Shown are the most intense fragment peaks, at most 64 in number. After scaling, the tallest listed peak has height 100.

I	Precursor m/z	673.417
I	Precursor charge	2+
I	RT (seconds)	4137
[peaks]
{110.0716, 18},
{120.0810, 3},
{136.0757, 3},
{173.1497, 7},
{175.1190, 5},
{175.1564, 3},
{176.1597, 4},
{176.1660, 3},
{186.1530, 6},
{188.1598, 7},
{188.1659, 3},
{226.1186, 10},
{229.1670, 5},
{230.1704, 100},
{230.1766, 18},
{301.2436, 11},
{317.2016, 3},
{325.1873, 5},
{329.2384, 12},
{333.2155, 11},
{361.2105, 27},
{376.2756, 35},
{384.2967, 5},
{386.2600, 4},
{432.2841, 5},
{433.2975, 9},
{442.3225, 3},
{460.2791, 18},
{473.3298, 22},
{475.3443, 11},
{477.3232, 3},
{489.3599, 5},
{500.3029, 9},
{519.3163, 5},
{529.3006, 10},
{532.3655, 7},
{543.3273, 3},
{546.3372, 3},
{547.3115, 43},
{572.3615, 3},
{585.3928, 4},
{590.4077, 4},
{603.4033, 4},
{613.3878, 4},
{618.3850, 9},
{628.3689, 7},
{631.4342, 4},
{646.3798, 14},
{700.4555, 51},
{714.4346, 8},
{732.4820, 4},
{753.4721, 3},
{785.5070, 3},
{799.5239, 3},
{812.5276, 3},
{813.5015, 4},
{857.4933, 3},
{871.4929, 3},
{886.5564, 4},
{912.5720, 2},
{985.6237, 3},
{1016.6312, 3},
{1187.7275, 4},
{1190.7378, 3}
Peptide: [TMT6plex]-MVSVPQVK[TMT6plex] (high)
Modified residues: a TMT 6/10/11-plex tag on the N-terminus and a TMT 6/10/11-plex tag on K8; Calculated mass: 1344.8205 Da; Explained intensity: 62%; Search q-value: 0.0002; Organism: Homo sapiens; Measured neutral mass: 1344.819 Da; Order taken from the database: none
Fragment matches: 376.28 (y1), 475.34 (y2), 603.40 (y3), 700.46 (y4), 799.52 (y5), 886.56 (y6), 985.62 (y7), 361.21 (b1), 460.28 (b2), 547.31 (b3), 646.38 (b4), 871.49 (b6), 585.39 (y3-H2O), 529.30 (b3-H2O), 628.37 (b4-H2O), 333.22 (a1), 432.28 (a2), 519.32 (a3), 618.39 (a4), 226.12 (PQ internal), 325.19 (VPQ internal), 230.17 (cleaved tag)
Probably mixed in: [TMT6plex]-VGNLTVVGK[TMT6plex]/2 at m/z 672.94, with 386.26 (b2), 433.30 (y2), 500.30 (b3), 532.37 (y3), 613.39 (b4), 631.43 (y4), 714.43 (b5), 732.48 (y5), 813.50 (b6), 912.57 (b7), 1016.63 (y8)

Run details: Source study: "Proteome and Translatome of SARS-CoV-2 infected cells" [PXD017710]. The biological source of the sample is Homo sapiens. Experimental condition: run type: fraction series; material: cells; fraction: 7. Digestion was done with trypsin. Spectra from Q Exactive HF, fragmentation method HCD.